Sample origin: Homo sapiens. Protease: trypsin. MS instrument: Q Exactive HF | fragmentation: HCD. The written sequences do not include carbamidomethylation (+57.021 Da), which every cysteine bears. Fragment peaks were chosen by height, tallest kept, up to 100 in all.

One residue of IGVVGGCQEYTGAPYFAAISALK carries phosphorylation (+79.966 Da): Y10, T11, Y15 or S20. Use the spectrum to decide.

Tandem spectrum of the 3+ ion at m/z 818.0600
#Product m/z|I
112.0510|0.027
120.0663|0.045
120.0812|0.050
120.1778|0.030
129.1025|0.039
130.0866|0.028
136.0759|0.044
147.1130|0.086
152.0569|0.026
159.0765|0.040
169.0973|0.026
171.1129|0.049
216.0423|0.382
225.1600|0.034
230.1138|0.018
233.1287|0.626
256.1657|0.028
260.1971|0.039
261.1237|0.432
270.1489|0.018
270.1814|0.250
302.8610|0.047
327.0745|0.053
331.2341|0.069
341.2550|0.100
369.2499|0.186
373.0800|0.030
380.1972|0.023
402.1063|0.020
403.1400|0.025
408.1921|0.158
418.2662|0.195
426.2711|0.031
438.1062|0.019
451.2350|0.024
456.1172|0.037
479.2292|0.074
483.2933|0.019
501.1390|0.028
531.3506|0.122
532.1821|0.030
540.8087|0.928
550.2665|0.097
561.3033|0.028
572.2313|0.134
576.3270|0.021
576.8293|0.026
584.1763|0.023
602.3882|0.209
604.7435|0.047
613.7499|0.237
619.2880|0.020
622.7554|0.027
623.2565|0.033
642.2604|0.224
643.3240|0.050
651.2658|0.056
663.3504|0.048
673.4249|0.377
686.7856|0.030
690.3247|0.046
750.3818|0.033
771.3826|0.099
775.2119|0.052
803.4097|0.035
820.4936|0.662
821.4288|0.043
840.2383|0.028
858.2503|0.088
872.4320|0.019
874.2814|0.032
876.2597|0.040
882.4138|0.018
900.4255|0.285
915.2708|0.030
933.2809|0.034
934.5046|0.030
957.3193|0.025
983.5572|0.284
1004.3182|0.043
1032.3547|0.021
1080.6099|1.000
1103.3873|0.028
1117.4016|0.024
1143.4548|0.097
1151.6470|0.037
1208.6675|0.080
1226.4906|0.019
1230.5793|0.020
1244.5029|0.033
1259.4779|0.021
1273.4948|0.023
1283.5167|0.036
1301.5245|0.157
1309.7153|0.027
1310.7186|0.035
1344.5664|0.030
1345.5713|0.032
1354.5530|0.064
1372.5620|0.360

Localized to Y10: IGVVGGCQEY[+79.9663]TGAPYFAAISALK. Agreement with b10 at 1143.4548 and y13 at 1309.7153 is found for Y10 but not for T11. There is a fit between y10^2 at 540.8087, y10 at 1080.6099 and b13 at 1372.5620 and Y10, and none between y10^2 at 540.8087, y10 at 1080.6099 and b13 at 1372.5620 and Y15. The fragment evidence, y10^2 at 540.8087, y8 at 820.4936 and y10 at 1080.6099, agrees with Y10 but not with S20.

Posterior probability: 99%
Ions assigned:
ion	m/z
y1	147.1130
y2	260.1971
y3	331.2341
y4	418.2662
y5	531.3506
y6	602.3882
y7	673.4249
y8	820.4936
y9	983.5572
y10	1080.6099
y10^2	540.8087
y11	1151.6470
y11^2	576.3270
y12	1208.6675
y13	1309.7153
b2	171.1129
b3	270.1814
b4	369.2499
b5	426.2711
b6	483.2933
b7	643.3240
b8	771.3826
b9	900.4255
b10	1143.4548
b11	1244.5029
b12	1301.5245
b13	1372.5620
y1-H2O	129.1025
y1-NH3	130.0866
b9-H2O	882.4138
b11-H2O	1226.4906
b12-H2O	1283.5167
b13-H2O	1354.5530
a4	341.2550
a9	872.4320
a13	1344.5664
int. TG	159.0765
int. AP	169.0973
int. TGA	230.1138
int. PY-CO	233.1287
int. GVV	256.1657
int. PY	261.1237
int. EY[+79.9663]	373.0800
int. Y[+79.9663]TG	402.1063
int. GGCQ	403.1400
int. PYF	408.1921
int. APYF	479.2292
int. QEY[+79.9663]	501.1390
int. PYFAA	550.2665
int. PYFAAI	663.3504
F immonium	120.0812
Y immonium	136.0759
Y(ph) immonium	216.0423
y11^2 13C	576.8293
y13 13C	1310.7186
a13 13C	1345.5713